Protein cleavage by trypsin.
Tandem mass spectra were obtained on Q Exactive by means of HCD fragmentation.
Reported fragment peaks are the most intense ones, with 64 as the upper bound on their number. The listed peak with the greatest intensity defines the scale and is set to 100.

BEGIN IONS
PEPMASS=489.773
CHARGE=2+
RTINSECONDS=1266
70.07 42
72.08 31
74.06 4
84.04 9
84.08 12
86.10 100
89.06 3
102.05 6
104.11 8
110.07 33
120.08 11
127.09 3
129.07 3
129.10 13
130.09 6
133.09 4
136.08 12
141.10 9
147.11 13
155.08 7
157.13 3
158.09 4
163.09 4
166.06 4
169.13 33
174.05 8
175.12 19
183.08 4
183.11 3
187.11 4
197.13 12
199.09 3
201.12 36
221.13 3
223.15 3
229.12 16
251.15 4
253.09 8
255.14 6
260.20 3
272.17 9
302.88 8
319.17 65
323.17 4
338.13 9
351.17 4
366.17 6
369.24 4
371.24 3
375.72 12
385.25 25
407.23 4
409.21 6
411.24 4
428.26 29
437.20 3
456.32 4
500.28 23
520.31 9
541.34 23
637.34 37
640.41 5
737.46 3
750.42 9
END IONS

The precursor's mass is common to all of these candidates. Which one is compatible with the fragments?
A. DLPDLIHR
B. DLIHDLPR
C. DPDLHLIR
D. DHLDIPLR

DLIHDLPR (B).

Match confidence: 99%
Peak assignments:
ion	m/z
immonium L/I	86.10
y5(2+)	319.17
immonium P	70.07
y5	637.34
a2	201.12
immonium H	110.07
y3	385.25
y4	500.28
y1	175.12
b2	229.12
y6(2+)	375.72
y2	272.17
y6	750.42
HD internal	253.09
y2-17	255.14
IHD internal	366.17
y1-17	158.09
IH internal	251.15
IH-28 internal	223.15